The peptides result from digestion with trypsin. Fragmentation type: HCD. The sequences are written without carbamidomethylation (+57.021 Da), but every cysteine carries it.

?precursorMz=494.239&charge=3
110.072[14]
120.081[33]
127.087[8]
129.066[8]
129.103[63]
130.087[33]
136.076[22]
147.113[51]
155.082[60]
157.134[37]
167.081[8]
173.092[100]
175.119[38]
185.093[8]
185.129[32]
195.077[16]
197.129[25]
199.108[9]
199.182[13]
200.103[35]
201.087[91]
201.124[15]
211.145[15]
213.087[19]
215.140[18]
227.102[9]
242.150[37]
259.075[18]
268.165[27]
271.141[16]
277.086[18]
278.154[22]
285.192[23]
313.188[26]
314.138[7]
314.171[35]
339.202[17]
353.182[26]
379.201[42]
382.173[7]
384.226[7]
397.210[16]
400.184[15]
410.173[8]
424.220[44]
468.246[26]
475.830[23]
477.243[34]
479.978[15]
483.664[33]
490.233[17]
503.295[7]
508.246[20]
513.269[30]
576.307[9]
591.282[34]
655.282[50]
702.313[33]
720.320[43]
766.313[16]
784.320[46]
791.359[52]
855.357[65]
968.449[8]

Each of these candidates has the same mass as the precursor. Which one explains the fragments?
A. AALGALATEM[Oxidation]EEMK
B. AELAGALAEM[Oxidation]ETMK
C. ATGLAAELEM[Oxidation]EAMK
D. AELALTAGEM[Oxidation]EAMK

Option B: AELAGALAEM[Oxidation]ETMK.

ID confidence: confident
Fragment matches:
173.092: a2
201.087: b2
855.357: y7
129.103: y1-H2O
791.359: y7-CH4SO
147.113: y1
655.282: y5
784.320: y6
424.220: b5-H2O
720.320: y6-CH4SO
379.201: y3
242.150: internal LAG
314.171: b3
200.103: internal AGA
591.282: y5-CH4SO
130.087: y1-NH3
513.269: b6
313.188: internal LAGA
278.154: y2
508.246: y4
490.233: y4-H2O
766.313: y6-H2O
968.449: y8